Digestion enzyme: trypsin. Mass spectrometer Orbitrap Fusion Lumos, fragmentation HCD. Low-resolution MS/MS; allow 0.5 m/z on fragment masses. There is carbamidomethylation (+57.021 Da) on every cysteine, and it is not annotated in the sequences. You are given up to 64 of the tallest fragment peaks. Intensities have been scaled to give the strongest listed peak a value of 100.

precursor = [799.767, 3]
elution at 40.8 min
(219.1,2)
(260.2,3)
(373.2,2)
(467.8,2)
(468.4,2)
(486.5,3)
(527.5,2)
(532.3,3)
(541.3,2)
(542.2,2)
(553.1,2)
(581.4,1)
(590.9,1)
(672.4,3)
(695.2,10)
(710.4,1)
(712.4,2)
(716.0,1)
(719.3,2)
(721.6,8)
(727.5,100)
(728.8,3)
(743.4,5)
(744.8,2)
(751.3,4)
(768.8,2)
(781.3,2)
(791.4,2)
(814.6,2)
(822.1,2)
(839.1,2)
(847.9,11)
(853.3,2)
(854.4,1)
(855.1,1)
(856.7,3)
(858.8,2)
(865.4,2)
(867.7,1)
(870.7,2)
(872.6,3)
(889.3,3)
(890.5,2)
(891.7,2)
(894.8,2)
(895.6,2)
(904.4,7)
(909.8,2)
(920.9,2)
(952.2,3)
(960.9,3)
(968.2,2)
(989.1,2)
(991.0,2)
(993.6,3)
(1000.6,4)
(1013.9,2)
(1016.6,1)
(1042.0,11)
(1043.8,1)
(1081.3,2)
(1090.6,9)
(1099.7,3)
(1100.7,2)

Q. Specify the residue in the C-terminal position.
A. Residue: lysine (K).

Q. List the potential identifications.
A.
#1 FAPPLCINKEQVEQAADIIIK, probability 99%

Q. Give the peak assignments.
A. 260.2 = y2, 468.4 = y4-H2O, 486.5 = y4, 672.4 = y6, 727.5 = y19^3, 743.4 = y7, 847.9 = y15-H2O^2 or y15-NH3^2, 856.7 = y15^2, 1000.6 = y9, 1042.0 = y18^2, 1090.6 = y19^2, 1099.7 = y10, 1100.7 = y10+i

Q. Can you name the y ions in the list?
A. y2, y4, y6, y7, y9, y10, y15, y18 and y19.